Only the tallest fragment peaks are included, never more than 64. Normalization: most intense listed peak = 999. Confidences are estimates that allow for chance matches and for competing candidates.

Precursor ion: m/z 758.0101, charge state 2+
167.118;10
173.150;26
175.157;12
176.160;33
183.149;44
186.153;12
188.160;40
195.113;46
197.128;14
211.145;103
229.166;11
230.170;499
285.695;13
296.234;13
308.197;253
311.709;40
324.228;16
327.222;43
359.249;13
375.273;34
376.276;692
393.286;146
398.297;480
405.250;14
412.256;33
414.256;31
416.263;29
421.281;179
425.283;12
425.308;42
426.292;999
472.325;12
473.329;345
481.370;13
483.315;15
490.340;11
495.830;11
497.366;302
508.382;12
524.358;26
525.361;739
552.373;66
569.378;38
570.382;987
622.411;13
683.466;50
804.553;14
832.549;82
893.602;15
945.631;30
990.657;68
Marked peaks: 376.276: y(1), 473.329: y(2), 570.382: y(3), 683.466: y(4), 893.602: y(6), 990.657: y(7), 495.830: y(7)++, 327.222: b(1), 426.292: b(2), 525.361: b(3), 622.411: b(4), 832.549: b(6), 945.631: b(7), 359.249: y(1)-NH3, 552.373: y(3)-H2O, 398.297: a(2), 497.366: a(3), 804.553: a(6), 167.118: internal PP-CO, 183.149: internal PL-CO, 195.113: internal PP, 197.128: internal VP, 211.145: internal PL, 308.197: internal PPL, 324.228: internal PLI, 421.281: internal PPLI, 230.170: whole tag
Hits:
  (+229.16)-PVVPPLIPPK(+229.16) [0.99]
Modified residues: a TMT 6/10/11-plex tag on the N-terminus and a TMT 6/10/11-plex tag on K10
Elemental formula: C69[13C]8H129N13[15N]2O15
Calculated mass: 1514.0002 Da
Mass error: +3.6 ppm
Matched intensity: 90%
Cleavages seen: 8 of 9
Source protein: Troponin T, slow skeletal muscle (Tnnt1, O88346)
Species: Mus musculus
Residues whose order the peaks leave open: P5-L6

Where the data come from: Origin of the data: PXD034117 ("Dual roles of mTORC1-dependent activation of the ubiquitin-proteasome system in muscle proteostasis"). Derived from Mus musculus. Recorded for this sample: material: skeletal muscle. Digestion: trypsin. Instrument for these spectra: Q Exactive HF.